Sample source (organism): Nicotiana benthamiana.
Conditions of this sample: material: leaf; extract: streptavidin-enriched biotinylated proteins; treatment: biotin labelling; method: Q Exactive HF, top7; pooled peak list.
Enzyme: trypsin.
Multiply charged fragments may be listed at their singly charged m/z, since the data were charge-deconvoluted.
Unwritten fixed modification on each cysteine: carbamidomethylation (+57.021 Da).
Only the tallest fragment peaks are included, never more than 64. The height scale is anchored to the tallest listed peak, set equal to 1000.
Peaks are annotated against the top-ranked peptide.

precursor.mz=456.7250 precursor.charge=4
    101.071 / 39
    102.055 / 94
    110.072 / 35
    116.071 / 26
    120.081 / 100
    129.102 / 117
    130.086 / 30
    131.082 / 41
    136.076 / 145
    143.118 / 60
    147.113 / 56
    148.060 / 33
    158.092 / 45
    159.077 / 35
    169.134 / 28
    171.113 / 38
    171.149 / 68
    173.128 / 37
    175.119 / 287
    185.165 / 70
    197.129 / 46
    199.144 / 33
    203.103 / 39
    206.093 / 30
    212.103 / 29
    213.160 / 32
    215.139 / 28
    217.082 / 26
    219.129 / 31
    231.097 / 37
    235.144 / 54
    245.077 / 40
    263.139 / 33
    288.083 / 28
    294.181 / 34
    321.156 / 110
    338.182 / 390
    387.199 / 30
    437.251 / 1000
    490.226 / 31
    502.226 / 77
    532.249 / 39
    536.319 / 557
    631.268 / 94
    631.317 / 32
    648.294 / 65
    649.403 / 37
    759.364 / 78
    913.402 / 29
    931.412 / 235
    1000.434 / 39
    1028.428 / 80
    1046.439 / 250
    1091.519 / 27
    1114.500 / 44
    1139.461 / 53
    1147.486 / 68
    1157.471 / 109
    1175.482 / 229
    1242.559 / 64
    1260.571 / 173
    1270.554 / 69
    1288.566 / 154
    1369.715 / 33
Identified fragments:
immonium E 102.055
immonium Y 136.076
y1-NH3 158.092
internal VV-CO 171.149
y1 175.119
internal LV-CO 185.165
internal VV 199.144
a2 203.103
internal LV 213.160
internal DE-CO 217.082
y3^2 219.129
b2 231.097
internal VY-CO 235.144
internal DE 245.077
internal VY 263.139
internal GDD 288.083
y2-NH3 321.156
y2 338.182
b3 387.199
y3 437.251
b4 502.226
y4 536.319
b5 631.268
y5 649.403
b6 759.364
b8-H2O 913.402
b8 931.412
b9-H2O 1028.428
b9 1046.439
a10 1147.486
b10-H2O 1157.471
b10 1175.482
a11 1260.571
b11-H2O 1270.554
b11 1288.566
Match: TERDEKGDDELVVYR
Confidence in the match: 0.99
Mass error: +0.6 ppm; Backbone bonds with an ion: 12 of 14; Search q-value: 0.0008; Neutral mass: 1822.871 Da; Residues the ladder does not order: T1-E2, G7-D8